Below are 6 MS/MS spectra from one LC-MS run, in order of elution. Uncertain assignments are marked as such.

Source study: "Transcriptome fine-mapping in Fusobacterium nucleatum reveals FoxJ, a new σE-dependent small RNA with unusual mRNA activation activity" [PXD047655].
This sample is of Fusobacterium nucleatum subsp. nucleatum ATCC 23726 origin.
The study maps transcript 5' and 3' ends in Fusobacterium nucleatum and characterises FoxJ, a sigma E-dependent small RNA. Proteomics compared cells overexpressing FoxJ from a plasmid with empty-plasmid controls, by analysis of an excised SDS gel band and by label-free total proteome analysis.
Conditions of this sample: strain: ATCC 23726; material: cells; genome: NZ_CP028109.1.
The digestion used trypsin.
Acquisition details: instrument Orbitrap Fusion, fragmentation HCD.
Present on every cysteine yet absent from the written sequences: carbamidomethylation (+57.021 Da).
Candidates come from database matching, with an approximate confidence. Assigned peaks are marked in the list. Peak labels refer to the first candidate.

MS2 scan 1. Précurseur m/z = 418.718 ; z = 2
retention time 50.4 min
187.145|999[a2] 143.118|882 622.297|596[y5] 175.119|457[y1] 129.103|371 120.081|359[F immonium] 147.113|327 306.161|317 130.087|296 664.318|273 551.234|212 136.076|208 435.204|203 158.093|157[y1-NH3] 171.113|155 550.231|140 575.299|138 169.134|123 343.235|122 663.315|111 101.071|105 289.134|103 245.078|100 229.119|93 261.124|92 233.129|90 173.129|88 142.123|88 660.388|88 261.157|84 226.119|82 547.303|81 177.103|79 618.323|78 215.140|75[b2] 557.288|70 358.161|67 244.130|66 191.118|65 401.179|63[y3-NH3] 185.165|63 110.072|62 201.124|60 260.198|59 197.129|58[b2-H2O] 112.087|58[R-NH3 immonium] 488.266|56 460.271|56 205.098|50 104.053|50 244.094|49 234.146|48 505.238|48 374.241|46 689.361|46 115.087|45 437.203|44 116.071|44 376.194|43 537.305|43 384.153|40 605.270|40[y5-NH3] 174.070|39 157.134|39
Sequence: TIGFNER
Estimated probability: 65%
Other possibilities: something unlisted (confidence 35%)

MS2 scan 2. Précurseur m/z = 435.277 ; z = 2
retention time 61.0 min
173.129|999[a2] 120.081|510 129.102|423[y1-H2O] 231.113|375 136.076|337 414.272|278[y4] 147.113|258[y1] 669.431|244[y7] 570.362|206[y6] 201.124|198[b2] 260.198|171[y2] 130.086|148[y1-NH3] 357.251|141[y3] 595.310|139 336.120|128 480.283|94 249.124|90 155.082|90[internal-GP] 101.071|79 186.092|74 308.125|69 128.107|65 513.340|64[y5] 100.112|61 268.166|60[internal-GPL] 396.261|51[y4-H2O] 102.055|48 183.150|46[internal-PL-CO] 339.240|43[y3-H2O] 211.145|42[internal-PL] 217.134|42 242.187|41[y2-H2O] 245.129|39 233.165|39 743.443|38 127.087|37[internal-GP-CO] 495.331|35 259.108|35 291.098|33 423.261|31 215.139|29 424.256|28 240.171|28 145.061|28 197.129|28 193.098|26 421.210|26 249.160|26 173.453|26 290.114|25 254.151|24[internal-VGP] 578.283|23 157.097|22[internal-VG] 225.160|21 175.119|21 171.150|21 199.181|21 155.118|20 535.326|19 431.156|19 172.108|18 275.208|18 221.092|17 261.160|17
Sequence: TVVGVGPLK
Estimated probability: 99%
Chemical formula: C40H72N10O11
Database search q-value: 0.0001
Order taken from the database: T1-V2

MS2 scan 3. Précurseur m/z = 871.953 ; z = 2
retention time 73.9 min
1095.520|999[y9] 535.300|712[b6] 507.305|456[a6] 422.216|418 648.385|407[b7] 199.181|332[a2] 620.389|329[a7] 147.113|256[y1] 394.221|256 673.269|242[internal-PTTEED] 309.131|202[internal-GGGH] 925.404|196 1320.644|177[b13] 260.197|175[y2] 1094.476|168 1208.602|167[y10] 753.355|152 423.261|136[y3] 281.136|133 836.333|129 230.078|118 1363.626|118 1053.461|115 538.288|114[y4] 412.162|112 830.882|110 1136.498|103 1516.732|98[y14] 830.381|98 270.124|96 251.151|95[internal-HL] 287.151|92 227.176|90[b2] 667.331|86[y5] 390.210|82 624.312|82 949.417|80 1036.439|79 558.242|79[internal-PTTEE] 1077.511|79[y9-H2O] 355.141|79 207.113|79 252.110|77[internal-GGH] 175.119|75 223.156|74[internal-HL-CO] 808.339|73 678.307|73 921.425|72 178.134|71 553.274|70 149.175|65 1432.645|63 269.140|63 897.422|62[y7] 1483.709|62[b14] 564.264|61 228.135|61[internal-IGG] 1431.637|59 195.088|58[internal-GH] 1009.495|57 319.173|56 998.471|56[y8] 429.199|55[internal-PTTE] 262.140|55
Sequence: IIGGGHLPTTEEDYLK
Estimated probability: 99%
Chemical formula: C78H123N19O26
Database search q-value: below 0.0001
Order taken from the database: G3-H6, T10-E11

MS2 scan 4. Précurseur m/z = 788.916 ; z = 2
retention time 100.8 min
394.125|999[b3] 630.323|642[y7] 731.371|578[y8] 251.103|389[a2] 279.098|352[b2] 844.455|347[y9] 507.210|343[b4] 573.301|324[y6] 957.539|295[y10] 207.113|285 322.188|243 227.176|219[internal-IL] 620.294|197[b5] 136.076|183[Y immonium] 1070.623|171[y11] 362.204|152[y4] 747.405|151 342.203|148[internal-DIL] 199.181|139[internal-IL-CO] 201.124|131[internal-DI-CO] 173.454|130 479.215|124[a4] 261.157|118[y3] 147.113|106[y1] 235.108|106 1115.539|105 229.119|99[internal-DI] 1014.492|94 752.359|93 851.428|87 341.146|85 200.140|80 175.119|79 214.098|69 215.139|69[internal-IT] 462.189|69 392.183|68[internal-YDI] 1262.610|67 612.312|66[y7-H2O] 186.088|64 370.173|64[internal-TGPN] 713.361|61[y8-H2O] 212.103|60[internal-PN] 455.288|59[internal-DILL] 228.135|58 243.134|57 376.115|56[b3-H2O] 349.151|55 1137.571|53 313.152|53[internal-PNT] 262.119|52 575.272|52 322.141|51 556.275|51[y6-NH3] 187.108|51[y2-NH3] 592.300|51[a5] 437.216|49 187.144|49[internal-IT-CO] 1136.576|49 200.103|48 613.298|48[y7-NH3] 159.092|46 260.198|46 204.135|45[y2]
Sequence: DYDILLITGPNTGGK
Estimated probability: 99%
Chemical formula: C70H113N17O24
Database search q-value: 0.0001
Order taken from the database: D1-Y2, P10-N11

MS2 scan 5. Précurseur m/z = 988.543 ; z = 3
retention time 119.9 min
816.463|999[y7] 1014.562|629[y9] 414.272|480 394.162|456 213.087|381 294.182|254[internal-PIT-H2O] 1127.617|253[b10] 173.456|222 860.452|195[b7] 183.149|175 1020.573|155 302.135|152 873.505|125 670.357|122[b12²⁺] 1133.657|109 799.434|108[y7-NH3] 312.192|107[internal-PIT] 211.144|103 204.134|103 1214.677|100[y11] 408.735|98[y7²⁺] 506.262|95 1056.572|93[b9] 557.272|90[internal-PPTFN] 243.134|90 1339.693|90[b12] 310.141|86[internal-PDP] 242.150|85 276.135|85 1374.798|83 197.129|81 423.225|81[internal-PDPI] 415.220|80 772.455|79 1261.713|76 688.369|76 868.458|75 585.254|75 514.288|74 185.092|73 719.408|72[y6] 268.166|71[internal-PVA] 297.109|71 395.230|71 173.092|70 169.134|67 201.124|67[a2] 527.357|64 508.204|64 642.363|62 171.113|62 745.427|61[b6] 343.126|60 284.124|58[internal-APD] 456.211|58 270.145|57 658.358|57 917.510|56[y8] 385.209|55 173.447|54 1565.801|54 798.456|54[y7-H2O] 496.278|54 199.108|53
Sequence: IDIQKFDPVAPDPITVSLPTPPTFNIK
Estimated probability: 90%
Chemical formula: C139H219N31O40
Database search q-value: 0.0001
Order taken from the database: I1-F6, P8-V9, P11-D12, P13-V16, S17-L18, P22-K27

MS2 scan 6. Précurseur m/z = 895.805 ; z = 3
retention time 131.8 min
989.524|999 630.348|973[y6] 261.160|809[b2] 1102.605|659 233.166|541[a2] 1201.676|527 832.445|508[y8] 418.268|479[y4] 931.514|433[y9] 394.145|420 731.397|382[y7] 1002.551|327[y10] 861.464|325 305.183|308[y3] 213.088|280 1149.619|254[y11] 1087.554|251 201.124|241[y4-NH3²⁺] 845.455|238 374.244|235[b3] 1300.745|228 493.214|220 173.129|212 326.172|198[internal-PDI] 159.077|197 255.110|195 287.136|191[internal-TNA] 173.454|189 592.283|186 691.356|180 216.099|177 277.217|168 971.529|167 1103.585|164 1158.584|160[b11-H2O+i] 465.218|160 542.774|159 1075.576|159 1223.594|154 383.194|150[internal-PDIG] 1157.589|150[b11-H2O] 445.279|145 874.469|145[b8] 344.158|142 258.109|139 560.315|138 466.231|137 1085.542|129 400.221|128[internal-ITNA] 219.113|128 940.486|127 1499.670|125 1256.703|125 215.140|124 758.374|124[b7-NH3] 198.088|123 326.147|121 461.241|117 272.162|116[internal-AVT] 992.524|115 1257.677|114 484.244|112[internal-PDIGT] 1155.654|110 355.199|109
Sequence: IFITNADVAETYVVFAVTTPDIGTK
Estimated probability: 90%
Chemical formula: C124H193N27O39
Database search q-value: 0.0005
Order taken from the database: I1-F2, T4-V8, A9-V14, P20-D21, G23-K25